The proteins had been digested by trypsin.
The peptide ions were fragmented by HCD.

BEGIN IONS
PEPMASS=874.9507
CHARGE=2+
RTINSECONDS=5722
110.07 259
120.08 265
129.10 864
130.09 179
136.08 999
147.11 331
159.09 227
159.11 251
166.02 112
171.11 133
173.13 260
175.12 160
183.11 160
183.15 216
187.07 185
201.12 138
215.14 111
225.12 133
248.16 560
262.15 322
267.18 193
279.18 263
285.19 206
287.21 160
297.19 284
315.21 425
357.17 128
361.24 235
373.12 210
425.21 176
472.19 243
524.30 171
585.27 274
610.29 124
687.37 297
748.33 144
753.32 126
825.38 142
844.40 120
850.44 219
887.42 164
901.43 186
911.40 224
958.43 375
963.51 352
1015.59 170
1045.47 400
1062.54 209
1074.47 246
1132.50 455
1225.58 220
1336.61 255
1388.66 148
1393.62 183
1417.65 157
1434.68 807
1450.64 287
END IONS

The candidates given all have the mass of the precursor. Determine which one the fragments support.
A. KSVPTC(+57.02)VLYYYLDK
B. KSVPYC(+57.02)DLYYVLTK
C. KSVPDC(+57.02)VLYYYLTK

Select C (KSVPDC(+57.02)VLYYYLTK).

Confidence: 0.99
Ion assignments: 136.08 -> imm(Y), 129.10 -> y1-H2O, 1434.68 -> y11, 248.16 -> y2, 315.21 -> b3, 963.51 -> y7, 147.11 -> y1, 687.37 -> y5, 297.19 -> b3-H2O, 585.27 -> int PDC(+57.02)VL, 472.19 -> int VPDC(+57.02), 361.24 -> y3, 1225.58 -> b10, 850.44 -> y6, 373.12 -> int PDC(+57.02), 1062.54 -> b9, 130.09 -> y1-NH3, 524.30 -> y4, 287.21 -> a3, 1417.65 -> y11-NH3, 1388.66 -> b11, 748.33 -> int PDC(+57.02)VLY